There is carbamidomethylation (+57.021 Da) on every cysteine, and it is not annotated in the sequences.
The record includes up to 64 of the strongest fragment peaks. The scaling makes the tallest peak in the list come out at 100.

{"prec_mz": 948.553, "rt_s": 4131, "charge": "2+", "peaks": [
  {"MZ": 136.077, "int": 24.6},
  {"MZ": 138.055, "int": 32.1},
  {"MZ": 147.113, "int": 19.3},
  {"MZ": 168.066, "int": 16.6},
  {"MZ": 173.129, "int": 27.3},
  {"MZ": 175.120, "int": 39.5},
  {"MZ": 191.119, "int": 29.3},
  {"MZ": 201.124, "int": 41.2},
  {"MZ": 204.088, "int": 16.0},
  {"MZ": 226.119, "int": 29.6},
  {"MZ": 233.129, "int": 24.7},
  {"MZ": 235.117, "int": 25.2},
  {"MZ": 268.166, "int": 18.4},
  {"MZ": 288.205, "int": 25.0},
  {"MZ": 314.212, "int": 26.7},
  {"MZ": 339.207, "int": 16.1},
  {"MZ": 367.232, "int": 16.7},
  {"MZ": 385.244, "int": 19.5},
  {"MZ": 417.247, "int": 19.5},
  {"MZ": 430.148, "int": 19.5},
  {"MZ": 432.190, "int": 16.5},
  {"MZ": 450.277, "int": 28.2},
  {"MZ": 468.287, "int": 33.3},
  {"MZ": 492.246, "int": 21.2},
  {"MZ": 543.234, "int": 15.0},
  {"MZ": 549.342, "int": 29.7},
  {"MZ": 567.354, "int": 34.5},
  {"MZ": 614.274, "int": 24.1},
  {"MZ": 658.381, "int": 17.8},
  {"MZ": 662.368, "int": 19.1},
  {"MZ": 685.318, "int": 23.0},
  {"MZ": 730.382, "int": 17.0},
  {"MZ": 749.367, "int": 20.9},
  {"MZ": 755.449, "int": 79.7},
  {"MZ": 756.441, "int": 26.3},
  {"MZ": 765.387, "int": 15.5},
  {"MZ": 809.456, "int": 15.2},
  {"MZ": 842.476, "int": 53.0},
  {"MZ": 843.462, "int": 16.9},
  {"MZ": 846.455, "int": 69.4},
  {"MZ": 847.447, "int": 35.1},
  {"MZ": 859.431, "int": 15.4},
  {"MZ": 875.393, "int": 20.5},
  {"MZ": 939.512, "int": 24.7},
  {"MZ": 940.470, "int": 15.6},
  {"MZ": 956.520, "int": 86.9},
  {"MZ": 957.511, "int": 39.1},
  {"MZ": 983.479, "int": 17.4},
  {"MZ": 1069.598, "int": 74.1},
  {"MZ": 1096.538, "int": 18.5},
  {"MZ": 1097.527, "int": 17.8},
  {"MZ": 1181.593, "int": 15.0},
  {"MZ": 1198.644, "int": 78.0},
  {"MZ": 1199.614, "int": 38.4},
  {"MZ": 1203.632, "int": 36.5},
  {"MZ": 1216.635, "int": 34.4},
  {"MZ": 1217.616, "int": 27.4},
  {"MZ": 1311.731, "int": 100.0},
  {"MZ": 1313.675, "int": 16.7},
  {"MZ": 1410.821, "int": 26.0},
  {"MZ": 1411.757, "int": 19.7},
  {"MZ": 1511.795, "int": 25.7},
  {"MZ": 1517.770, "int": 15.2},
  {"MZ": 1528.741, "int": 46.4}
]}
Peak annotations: [(175.120, "y1+"), (288.205, "y2+"), (417.247, "y3+"), (755.449, "y7+"), (842.476, "y8+"), (956.520, "y9+"), (1069.598, "y10+"), (1198.644, "y11+"), (1311.731, "y12+"), (201.124, "b2+"), (314.212, "b3+"), (385.244, "b4+"), (367.232, "b4-H2O+"), (468.287, "b5-H2O+"), (567.354, "b6-H2O+"), (173.129, "a2+"), (226.119, "int(PGA)"), (339.207, "int(PGAI)")]
Best candidate: TVLATVLELNSPGAIELR
Chance of being right: 0.99
Molecular formula: C84H146N22O27 | Share of listed intensity explained: 42% | Protein match: 11-beta-hydroxysteroid dehydrogenase type 2 (HSD11B2, P80365) | Location: 108-125 | Observed mass: 1895.091 Da | Termini: one end was not made by the enzyme | Residues whose order the peaks leave open: T1-V2, T5-V6, P12-I15

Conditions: Source organism: Homo sapiens. The sample: material: kidney biopsy, formalin-fixed paraffin-embedded; clinical group: focal segmental glomerulosclerosis (children). Digestion was done with trypsin. Recorded with HCD fragmentation (instrument: Q Exactive HF).